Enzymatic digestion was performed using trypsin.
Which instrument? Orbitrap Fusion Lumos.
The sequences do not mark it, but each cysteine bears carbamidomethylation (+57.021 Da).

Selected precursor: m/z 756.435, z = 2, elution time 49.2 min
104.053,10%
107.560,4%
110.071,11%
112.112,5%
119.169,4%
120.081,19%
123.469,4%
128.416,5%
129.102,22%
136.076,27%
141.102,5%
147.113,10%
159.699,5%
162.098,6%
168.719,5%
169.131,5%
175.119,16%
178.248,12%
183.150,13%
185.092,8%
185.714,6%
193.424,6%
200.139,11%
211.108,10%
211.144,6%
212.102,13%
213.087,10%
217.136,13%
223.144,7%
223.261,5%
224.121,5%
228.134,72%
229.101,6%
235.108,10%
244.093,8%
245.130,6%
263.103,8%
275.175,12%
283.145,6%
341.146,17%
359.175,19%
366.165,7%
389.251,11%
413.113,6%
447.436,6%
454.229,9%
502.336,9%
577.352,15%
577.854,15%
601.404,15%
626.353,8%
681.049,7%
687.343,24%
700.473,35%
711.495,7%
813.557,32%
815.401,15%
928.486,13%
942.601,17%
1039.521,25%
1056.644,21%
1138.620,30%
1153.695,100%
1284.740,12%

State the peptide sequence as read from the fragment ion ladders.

Since the precursor at m/z 756.435 has charge 2+, its neutral mass is 1510.855 Da.

In the y series, reading runs from the C-terminus and begins at water plus a proton (19.018):
y1 175.119: +156.101 = R
y3 389.251: +214.132 = a mass that would fit L/I + T
y4 502.336: +113.085 = L/I
y5 601.404: +99.068 = V
y6 700.473: +99.069 = V
y7 813.557: +113.084 = L/I
y8 942.601: +129.044 = E
y9 1056.644: +114.043 = N
y10 1153.695: +97.051 = P
y11 1284.740: +131.045 = M
What remains between the final y ion and the whole peptide (MH+)? 227.12 = a mass that would fit A + R, or L/I + N, or Q + V

Beginning at a proton (1.007), read the b ions from the N-terminus:
b2 228.134: +227.127 = a mass that would fit A + R, or L/I + N, or Q + V
b3 359.175: +131.041 = M

Together the steps give {227.127}MPNELVVL{214.132}R, with each open stretch written as its mass. Each L may be isoleucine.

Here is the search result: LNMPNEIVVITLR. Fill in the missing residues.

The gap of 227.127 is LN, calculated 227.127.
The gap of 214.132 is TL, calculated 214.132.
Whole peptide: calculated 1510.854 Da, measured 1510.855.

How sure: near certain, 99%
Fragment ions: imm M at 104.053, y1 at 175.119, a2 at 200.139, b2-NH3 at 211.108, int PN at 212.102, b2 at 228.134, int MP at 229.101, int NE at 244.093, int PNE at 341.146, b3 at 359.175, y3 at 389.251, int PNEI at 454.229, y4 at 502.336, y10++ at 577.352, y10++ isotope at 577.854, y5 at 601.404, y6 at 700.473, y7 at 813.557, y8 at 942.601, y9 at 1056.644, y10 at 1153.695, y11 at 1284.740